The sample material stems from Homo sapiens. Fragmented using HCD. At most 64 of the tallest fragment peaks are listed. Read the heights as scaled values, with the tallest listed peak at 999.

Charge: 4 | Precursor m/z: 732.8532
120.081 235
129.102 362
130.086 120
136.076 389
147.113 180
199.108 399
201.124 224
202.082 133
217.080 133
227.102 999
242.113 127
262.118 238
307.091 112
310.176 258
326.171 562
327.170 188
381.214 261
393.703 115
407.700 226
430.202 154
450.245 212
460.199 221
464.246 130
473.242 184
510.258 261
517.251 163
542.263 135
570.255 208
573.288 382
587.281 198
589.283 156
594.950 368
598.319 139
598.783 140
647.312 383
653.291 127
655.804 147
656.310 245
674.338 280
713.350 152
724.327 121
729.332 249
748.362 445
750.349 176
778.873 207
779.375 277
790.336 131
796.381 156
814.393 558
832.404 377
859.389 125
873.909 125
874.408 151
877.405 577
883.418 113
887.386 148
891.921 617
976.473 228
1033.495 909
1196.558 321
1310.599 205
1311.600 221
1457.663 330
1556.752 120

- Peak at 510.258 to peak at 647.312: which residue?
  Spacing 137.054 -> histidine (H), residue mass 137.059.

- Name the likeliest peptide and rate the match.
  TDKDITGTLSNPEVFNYGVETHEAYK
P(correct): 99%

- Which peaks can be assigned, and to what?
  - 120.081: Imm-F
- 129.102: y1-H2O+
- 130.086: y1-NH3+
- 136.076: Imm-Y
- 147.113: y1+
- 199.108: internal PE-CO
- 201.124: internal LS
- 202.082: internal SN
- 217.080: b2+
- 227.102: internal PE
- 262.118: internal FN
- 310.176: y2+
- 326.171: internal PEV
- 327.170: b3-H2O+
- 381.214: y3+
- 407.700: b8-H2O++
- 430.202: y7-H2O++
- 460.199: b4+
- 464.246: b9-H2O++
- 473.242: internal PEVF
- 510.258: y4+
- 517.251: y9++
- 573.288: b5+
- 587.281: internal PEVFN
- 594.950: y15+++
- 598.783: y10++
- 647.312: y5+
- 655.804: y11++
- 674.338: b6+
- 713.350: b7-H2O+
- 729.332: y12++
- 748.362: y6+
- 750.349: internal PEVFNY
- 778.873: y13++
- 779.375: y13++ iso1
- 814.393: b8-H2O+
- 832.404: b8+
- 859.389: y7-H2O+
- 877.405: y7+
- 891.921: y15++
- 976.473: y8+
- 1033.495: y9+
- 1196.558: y10+
- 1310.599: y11+
- 1311.600: y11+ iso1
- 1457.663: y12+